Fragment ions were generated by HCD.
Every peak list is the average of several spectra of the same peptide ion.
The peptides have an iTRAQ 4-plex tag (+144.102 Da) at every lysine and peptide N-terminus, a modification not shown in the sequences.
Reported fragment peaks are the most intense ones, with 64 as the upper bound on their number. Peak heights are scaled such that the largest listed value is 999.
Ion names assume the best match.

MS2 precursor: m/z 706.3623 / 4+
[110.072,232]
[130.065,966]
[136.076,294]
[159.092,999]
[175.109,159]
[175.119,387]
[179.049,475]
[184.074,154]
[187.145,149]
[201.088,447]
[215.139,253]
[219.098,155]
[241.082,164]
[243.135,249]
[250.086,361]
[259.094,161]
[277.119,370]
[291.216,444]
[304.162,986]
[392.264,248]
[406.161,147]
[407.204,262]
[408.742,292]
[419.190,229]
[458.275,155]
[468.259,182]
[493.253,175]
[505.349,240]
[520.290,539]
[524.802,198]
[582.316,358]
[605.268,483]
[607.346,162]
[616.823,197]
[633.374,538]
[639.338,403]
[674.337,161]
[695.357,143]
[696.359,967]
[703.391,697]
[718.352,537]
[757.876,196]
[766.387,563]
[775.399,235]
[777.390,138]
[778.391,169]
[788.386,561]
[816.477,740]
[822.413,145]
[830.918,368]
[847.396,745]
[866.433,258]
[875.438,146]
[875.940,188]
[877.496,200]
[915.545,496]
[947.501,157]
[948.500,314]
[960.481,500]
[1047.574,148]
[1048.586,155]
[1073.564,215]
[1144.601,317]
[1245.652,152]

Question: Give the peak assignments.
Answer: [(159.092, "immonium W"), (175.119, "y1"), (215.139, "internal EI-CO"), (243.135, "internal EI"), (304.162, "y2"), (419.190, "y3"), (468.259, "b5^2+"), (524.802, "b6^2+"), (582.316, "b7^2+"), (605.268, "y4"), (639.338, "b8^2+"), (696.359, "b9^2+"), (718.352, "y5"), (830.918, "b11-H2O^2+"), (847.396, "y6"), (866.433, "b12-H2O^2+"), (875.438, "b12^2+"), (875.940, "b12^2+ M+1"), (960.481, "y7"), (1073.564, "y8"), (1144.601, "y9"), (1245.652, "y10")]

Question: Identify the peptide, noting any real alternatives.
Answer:
* EKM(+15.99)EILDNNWTALLELWDER 0.99

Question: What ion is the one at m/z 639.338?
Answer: m/z 639.338 = b8^2+; the first 8 residues (EKMEILDN), charge 2+.

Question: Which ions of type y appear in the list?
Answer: y1, y2, y3, y4, y5, y6, y7, y8, y9 and y10.